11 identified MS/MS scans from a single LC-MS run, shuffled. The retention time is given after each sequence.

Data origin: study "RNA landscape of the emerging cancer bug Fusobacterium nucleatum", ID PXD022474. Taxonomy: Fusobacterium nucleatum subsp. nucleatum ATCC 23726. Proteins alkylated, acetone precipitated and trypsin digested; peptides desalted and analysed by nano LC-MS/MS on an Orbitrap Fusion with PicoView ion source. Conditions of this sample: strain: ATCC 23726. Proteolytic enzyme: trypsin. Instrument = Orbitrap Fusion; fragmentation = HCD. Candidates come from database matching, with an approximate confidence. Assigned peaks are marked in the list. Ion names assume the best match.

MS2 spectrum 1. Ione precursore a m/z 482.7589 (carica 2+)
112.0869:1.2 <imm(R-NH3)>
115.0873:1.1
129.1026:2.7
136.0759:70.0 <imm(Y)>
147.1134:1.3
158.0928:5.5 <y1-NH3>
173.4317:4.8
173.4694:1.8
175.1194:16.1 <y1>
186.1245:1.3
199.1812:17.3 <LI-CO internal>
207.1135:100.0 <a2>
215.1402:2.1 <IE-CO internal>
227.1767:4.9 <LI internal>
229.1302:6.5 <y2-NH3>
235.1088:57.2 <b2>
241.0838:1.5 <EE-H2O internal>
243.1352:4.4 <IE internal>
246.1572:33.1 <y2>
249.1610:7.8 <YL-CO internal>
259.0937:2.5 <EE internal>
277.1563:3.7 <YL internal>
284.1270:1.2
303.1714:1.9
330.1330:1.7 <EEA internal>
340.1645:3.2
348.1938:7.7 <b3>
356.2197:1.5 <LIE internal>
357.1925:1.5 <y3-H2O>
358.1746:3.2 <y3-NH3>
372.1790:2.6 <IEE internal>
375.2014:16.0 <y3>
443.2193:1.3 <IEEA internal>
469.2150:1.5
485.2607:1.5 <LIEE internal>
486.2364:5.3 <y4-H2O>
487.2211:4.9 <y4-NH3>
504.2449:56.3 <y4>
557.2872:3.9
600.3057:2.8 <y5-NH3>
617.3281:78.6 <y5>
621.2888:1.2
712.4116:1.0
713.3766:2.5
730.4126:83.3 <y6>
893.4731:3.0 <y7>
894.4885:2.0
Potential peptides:
#1 AYLIEEAR 0.99
tR = 25.4 min

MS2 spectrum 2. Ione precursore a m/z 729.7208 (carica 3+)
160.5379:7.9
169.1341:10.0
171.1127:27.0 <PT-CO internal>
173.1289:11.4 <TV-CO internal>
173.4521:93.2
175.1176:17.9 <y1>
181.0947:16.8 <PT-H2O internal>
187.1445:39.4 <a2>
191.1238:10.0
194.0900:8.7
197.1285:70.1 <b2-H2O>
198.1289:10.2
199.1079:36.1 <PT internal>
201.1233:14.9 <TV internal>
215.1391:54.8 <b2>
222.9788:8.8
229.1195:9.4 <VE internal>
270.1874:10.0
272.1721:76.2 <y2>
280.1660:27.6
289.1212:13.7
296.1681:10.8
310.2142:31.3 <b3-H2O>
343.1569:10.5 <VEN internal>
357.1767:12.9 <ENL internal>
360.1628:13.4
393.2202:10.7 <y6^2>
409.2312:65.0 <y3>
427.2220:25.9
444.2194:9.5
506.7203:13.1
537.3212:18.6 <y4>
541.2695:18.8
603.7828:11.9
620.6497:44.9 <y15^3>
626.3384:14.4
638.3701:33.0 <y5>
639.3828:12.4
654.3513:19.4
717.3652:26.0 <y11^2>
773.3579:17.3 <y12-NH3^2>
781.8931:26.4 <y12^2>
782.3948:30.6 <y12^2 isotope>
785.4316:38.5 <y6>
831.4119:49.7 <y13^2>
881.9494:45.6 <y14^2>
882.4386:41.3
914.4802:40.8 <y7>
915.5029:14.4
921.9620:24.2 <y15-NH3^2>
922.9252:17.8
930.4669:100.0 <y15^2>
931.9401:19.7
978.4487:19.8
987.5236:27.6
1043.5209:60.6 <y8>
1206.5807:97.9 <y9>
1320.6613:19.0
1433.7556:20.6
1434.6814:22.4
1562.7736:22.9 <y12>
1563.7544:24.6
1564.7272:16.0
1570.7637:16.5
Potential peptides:
#1 LTLPTVENLYEEFTKHPR 0.99
tR = 35.0 min

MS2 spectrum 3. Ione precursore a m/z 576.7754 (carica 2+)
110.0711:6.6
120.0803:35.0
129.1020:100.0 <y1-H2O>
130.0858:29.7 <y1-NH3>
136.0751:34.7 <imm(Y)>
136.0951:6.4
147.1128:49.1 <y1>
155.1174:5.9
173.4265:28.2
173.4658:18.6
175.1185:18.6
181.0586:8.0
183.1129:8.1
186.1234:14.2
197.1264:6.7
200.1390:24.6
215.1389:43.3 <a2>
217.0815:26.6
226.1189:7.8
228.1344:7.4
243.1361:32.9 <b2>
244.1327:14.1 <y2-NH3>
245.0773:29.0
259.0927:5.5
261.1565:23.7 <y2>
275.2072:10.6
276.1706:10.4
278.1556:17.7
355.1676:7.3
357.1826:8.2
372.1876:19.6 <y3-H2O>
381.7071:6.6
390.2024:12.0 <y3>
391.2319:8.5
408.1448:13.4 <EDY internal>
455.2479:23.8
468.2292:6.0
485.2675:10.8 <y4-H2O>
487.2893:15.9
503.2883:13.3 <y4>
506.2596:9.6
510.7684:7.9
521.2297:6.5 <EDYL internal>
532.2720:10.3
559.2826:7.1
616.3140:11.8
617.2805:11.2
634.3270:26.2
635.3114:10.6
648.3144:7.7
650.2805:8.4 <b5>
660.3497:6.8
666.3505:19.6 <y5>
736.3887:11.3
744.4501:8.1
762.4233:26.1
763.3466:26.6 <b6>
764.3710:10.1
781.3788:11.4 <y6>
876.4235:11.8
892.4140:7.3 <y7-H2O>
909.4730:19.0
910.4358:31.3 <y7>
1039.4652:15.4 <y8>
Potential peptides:
#1 IEEDYLENK 0.99
tR = 23.5 min

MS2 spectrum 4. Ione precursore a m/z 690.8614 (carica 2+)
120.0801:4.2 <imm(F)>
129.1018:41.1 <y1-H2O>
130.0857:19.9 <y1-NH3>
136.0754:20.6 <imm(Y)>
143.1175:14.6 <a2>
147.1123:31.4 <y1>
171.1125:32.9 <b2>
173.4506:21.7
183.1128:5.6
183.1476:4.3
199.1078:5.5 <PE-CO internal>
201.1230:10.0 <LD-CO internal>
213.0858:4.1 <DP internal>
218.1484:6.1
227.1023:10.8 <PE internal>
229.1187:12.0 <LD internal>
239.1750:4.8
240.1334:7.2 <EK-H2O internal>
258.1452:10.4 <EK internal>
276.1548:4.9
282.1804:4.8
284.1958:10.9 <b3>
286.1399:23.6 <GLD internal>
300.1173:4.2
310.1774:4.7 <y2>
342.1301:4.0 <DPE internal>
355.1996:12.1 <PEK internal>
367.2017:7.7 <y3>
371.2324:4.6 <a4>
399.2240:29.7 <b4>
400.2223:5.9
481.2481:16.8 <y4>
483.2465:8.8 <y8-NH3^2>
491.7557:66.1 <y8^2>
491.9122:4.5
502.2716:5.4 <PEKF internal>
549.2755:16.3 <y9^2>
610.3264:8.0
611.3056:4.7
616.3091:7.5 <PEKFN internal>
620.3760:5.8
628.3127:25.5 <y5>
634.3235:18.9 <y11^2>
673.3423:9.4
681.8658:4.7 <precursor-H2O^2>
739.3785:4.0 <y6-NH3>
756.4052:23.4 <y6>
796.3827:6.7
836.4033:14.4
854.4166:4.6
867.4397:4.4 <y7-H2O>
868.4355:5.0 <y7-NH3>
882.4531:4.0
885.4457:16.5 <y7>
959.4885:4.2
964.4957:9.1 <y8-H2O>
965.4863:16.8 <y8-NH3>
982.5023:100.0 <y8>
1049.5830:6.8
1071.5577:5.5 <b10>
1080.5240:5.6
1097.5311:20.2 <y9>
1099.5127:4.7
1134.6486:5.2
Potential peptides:
#1 LGLDPEKFNGYK 0.99
tR = 26.4 min

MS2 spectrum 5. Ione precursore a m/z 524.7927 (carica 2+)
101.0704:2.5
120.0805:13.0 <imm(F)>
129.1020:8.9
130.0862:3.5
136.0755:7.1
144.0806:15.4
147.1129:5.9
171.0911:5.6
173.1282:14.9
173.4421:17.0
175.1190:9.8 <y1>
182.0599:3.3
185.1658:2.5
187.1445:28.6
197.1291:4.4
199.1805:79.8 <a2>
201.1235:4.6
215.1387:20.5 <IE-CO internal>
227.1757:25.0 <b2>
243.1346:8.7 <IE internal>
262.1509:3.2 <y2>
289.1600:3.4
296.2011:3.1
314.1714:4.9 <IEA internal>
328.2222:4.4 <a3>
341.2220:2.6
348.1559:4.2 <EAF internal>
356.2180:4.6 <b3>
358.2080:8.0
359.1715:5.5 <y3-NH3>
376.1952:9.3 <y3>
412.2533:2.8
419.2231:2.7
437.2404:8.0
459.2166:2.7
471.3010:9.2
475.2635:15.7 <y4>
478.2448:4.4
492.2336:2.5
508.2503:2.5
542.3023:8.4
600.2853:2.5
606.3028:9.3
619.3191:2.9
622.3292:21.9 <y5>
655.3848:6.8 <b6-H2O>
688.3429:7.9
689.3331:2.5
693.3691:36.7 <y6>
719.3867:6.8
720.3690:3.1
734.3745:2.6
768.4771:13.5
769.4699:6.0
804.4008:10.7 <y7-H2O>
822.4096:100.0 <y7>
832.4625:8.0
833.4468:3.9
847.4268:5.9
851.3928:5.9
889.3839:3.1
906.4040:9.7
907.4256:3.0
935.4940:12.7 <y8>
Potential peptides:
#1 IIEAFVNSR 0.99
tR = 27.0 min

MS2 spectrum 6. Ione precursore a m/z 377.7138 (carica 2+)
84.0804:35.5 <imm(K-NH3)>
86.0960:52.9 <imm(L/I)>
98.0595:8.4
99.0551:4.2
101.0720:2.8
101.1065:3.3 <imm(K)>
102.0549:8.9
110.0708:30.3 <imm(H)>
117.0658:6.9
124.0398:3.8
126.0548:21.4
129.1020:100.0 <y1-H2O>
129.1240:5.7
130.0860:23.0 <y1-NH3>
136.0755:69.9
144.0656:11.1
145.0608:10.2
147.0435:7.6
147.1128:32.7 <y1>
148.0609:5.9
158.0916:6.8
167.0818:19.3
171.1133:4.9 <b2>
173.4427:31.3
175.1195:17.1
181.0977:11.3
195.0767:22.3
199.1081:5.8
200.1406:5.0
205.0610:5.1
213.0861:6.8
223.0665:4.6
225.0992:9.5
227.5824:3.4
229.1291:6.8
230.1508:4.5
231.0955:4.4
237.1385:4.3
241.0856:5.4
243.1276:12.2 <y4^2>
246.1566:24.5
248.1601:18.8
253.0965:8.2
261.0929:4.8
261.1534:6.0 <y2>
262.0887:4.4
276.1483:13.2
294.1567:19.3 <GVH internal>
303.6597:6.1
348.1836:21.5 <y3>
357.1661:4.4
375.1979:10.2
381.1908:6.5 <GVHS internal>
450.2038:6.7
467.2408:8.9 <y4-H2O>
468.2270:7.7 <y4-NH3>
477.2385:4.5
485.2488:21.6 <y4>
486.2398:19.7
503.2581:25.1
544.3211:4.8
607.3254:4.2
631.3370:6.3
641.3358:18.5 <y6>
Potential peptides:
#1 IGVHSNK 0.99
tR = 13.6 min

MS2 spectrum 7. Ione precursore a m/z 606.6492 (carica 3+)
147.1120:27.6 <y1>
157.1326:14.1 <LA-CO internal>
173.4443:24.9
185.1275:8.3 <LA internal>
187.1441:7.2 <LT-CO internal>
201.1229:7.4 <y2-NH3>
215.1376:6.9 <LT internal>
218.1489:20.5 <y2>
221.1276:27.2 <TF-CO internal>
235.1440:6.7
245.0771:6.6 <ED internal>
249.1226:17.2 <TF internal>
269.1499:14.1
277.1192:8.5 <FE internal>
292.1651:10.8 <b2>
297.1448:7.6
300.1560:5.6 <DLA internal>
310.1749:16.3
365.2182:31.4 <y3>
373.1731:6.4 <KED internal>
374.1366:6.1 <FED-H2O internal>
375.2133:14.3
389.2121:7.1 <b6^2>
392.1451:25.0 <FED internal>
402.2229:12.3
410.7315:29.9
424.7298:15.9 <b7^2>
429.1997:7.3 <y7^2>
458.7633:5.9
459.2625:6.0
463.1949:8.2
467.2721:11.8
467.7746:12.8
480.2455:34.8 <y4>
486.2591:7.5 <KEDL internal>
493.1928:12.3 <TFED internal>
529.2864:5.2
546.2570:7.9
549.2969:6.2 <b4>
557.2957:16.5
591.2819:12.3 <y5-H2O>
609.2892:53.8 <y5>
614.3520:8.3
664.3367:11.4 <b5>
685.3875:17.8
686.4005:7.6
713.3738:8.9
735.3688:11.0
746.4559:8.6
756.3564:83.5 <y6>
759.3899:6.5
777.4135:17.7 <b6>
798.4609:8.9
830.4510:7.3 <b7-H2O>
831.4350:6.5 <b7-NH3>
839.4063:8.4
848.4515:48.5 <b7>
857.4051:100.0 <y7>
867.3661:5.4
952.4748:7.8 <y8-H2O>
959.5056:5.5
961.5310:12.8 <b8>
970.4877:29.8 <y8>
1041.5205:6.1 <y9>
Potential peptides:
#1 YKKEDLALTFEDFAK 0.99
tR = 29.8 min

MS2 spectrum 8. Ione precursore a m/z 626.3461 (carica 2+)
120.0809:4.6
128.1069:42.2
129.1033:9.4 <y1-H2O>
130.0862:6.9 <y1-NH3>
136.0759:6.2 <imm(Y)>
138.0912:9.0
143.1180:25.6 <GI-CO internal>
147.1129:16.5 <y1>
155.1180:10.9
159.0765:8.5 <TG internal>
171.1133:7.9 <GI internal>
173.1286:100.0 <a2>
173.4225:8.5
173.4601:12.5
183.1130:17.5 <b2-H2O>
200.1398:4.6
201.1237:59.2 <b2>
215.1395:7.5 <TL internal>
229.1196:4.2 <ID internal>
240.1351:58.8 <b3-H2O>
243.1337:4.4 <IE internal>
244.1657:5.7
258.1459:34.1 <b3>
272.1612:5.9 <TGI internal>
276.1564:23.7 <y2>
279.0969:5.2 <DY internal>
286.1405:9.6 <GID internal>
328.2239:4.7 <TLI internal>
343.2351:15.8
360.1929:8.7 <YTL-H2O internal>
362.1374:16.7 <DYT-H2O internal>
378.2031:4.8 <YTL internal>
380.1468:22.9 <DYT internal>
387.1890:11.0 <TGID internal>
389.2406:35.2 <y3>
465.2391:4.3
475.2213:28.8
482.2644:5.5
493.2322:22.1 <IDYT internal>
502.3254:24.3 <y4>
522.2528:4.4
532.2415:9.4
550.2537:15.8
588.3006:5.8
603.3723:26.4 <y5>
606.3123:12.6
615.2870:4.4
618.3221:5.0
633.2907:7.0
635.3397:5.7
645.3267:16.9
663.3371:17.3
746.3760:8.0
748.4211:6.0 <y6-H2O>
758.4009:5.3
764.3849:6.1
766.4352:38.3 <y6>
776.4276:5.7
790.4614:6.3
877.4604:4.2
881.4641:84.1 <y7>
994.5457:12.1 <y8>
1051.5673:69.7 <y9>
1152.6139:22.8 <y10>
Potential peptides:
#1 VTGIDYTLIEK 0.99
tR = 29.3 min

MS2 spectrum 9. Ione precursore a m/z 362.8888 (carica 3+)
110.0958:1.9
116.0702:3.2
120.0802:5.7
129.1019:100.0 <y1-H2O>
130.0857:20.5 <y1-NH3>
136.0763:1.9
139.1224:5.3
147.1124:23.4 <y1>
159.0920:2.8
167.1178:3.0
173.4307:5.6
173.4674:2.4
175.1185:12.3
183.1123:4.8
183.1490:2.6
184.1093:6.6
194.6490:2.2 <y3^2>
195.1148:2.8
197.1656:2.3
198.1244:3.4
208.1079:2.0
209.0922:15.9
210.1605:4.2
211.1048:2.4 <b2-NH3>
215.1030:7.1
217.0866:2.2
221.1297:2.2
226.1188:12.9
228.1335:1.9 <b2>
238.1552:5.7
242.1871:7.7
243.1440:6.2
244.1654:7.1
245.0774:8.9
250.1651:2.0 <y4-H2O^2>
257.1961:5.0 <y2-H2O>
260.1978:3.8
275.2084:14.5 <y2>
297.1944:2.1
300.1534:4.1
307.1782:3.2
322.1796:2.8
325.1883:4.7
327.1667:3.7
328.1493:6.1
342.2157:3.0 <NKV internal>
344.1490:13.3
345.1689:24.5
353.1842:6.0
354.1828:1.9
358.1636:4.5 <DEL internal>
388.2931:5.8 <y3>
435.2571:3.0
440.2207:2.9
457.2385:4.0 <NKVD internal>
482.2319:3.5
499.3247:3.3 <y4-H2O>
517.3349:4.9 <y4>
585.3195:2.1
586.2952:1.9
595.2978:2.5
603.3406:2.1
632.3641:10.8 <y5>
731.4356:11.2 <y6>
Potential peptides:
#1 LNKVDELKK 0.99
tR = 16.7 min

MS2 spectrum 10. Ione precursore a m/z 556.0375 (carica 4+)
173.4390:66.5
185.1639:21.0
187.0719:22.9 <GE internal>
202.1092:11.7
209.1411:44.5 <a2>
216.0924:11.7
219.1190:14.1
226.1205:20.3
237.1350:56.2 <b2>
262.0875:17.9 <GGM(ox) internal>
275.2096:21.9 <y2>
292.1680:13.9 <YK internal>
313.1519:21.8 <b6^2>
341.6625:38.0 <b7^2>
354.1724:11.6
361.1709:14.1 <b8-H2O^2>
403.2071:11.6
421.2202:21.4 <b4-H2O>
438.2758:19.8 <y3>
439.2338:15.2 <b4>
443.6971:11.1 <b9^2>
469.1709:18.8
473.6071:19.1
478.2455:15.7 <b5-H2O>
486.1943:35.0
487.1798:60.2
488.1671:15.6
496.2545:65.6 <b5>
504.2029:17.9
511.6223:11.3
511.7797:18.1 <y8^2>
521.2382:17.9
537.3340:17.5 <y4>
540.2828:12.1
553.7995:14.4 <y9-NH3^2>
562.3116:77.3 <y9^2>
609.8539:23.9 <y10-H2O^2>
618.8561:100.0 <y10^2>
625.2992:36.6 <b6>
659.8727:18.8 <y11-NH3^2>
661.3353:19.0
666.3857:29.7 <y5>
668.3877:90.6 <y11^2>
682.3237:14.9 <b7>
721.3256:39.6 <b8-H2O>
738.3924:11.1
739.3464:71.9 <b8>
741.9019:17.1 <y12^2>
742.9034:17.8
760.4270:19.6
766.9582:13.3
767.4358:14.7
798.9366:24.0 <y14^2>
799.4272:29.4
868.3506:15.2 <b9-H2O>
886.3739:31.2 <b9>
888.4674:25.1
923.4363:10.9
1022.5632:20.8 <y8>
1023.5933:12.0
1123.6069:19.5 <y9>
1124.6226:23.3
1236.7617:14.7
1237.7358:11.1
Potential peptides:
#1 HVTTGEGGM(ox)VLTNNKEVYKK 0.99
tR = 18.6 min

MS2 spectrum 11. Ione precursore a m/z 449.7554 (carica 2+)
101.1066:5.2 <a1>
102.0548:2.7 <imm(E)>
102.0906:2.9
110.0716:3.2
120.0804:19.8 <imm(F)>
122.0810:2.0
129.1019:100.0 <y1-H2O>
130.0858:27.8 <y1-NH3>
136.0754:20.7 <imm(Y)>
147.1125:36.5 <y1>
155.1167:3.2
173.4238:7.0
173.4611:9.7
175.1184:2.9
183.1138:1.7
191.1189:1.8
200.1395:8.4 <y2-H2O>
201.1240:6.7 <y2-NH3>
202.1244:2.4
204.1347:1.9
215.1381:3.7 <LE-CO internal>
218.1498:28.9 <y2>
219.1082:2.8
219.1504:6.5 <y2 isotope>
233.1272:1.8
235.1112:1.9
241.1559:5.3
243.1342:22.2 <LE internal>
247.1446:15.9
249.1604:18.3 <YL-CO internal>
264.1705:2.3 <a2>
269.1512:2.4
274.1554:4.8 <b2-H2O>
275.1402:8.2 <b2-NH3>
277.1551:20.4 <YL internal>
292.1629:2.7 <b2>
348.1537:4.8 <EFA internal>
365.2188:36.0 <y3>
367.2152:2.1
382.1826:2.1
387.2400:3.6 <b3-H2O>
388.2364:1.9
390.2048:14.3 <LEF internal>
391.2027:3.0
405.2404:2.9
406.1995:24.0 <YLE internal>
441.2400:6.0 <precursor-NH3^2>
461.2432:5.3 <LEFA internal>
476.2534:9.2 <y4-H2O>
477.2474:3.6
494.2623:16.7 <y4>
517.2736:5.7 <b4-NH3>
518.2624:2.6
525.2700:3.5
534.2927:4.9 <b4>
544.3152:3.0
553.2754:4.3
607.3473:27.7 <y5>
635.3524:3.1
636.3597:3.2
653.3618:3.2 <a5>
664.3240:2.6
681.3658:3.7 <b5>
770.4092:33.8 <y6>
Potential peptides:
#1 KYLEFAK 0.99
tR = 22.8 min